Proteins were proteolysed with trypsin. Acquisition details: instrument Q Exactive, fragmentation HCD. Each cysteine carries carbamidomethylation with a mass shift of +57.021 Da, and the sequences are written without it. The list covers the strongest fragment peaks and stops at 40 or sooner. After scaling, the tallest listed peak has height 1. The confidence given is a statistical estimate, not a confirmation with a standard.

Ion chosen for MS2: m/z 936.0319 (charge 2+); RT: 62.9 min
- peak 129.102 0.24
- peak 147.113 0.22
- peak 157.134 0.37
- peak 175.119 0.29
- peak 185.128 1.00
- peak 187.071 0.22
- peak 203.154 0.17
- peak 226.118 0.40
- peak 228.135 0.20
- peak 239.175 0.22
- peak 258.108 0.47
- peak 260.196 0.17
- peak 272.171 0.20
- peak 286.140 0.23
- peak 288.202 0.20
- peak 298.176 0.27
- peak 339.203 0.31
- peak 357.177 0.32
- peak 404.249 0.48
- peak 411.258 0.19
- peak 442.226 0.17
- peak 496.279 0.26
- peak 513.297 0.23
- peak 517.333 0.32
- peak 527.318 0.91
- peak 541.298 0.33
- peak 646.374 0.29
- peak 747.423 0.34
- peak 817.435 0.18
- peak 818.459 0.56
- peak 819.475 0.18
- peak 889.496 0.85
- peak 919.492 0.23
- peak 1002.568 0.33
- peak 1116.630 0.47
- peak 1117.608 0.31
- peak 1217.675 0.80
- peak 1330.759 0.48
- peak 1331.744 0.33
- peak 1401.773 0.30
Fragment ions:
185.128	b2
889.496	y9
1217.675	y12
818.459	y8
1330.759	y13
404.249	y4
258.108	int(GEA)
1116.630	y11
157.134	a2
747.423	y7
541.298	b6
357.177	int(AVGE)
517.333	y5
646.374	y6
129.102	y1-H2O
286.140	int(VGE)
147.113	y1
187.071	int(GE)
228.135	int(NL)
260.196	y2
Interpretation: LAVGEALTNLAATEIGSLK
Certainty: 0.99
Molecular formula: C82H143N21O28
Calculated monoisotopic mass: 1870.0411 Da
Explained intensity: 59%
Cleavages seen: 12 of 18
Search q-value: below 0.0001